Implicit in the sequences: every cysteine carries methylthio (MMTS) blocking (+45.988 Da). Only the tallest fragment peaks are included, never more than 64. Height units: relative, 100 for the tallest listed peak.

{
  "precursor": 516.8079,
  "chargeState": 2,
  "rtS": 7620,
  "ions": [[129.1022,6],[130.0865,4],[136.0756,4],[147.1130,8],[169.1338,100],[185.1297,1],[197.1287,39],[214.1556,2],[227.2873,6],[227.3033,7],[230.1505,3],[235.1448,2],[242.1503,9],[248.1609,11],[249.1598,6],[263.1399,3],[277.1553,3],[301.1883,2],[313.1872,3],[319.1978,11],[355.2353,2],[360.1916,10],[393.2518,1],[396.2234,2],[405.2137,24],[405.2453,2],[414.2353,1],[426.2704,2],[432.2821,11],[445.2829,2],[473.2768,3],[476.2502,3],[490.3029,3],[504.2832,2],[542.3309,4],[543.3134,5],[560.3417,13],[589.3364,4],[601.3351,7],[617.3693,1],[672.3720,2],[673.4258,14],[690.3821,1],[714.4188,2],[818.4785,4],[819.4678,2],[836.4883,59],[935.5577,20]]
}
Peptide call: PVYIQIATK - firm
Modifications: none; Calculated mass: 1031.6015 Da; Mass error: -0.3 ppm; Share of listed intensity explained: 93%; Bond coverage: 8 of 8; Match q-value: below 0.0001; Precursor neutral mass: 1031.601 Da; Specificity: one end was not made by the enzyme; Order taken from the database: none
Ion assignments:
y1 +K 147.1130
y2 +T 248.1609
y3 +A 319.1978
y4 +I 432.2821
y5 +Q 560.3417
y6 +I 673.4258
y7 +Y 836.4883
y8 +V 935.5577
b2 +PV 197.1287
b3 +Y 360.1916
b4 +I 473.2768
b5 +Q 601.3351
b6 +I 714.4188
y1-H2O 129.1022
y1-NH3 130.0865
y2-H2O 230.1505
y3-H2O 301.1883
y5-H2O 542.3309
y5-NH3 543.3134
y7-H2O 818.4785
y7-NH3 819.4678
a2 169.1338
a4 445.2829
internal-IA 185.1297
internal-IQ-CO 214.1556
internal-VY-CO 235.1448
internal-IQ 242.1503
internal-YI-CO 249.1598
internal-VY 263.1399
internal-YI 277.1553
internal-QIA 313.1872
internal-IQI 355.2353
internal-YIQ 405.2137
internal-QIAT 414.2353
internal-IQIA 426.2704
internal-VYIQ 504.2832
immonium Y 136.0756

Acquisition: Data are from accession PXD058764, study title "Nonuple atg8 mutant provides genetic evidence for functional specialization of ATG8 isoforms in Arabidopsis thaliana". Sample: Arabidopsis thaliana. The sample: strain: Col-0; material: seedlings, 7-day-old; extract: streptavidin pull-down of biotinylated proteins, on-bead trypsin digest. Protease used: trypsin. MS instrument: Orbitrap Exploris 480 | fragmentation: HCD.